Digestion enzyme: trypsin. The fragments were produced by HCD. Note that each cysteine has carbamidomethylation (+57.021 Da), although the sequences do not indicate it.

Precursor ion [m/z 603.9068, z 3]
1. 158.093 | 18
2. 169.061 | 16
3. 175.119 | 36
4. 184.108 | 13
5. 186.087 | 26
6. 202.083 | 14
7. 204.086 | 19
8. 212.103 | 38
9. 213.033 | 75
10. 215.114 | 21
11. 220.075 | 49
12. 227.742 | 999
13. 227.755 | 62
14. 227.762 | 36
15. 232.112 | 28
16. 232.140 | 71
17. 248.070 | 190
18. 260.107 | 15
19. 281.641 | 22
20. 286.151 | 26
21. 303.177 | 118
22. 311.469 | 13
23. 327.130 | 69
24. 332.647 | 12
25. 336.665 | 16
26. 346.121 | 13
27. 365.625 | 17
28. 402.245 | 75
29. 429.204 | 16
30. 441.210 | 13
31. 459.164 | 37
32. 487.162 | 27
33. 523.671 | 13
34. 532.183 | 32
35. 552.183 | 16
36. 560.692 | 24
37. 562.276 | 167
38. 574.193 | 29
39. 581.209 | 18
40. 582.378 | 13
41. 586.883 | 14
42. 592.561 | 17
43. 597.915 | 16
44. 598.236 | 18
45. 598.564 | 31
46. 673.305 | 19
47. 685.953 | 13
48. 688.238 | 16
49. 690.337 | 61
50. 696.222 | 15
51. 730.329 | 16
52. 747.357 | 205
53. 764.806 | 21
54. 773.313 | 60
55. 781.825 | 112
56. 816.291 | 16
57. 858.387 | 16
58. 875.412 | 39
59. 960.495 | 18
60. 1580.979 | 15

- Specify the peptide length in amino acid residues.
  It has 16 residues.

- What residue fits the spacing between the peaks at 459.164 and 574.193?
  The observed gap, 115.029, agrees with the residue mass of aspartate (D), 115.027.

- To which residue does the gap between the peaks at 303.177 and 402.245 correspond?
  The interval measures 99.068 and matches valine (V), residue mass 99.068.

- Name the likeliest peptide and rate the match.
  SCPNDCSNQGQCVAGR
Confidence in the match: confident

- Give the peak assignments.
  158.093 y_1-NH3, 175.119 y_1, 184.108 internal PN-CO, 186.087 internal QG, 202.083 internal SN, 212.103 internal PN, 215.114 y_2-NH3, 220.075 a_2, 232.112 internal CV-CO, 232.140 y_2, 248.070 b_2, 260.107 internal CV, 281.641 y_5++, 286.151 y_3-NH3, 303.177 y_3, 327.130 internal PND, 402.245 y_4, 459.164 b_4, 487.162 internal CPND, 562.276 y_5, 574.193 b_5, 598.236 prec-NH3+++, 673.305 y_6-NH3, 688.238 internal PNDCSN, 690.337 y_6, 730.329 y_7-NH3, 747.357 y_7, 773.313 y_14-NH3++, 781.825 y_14++, 858.387 y_8-NH3, 875.412 y_8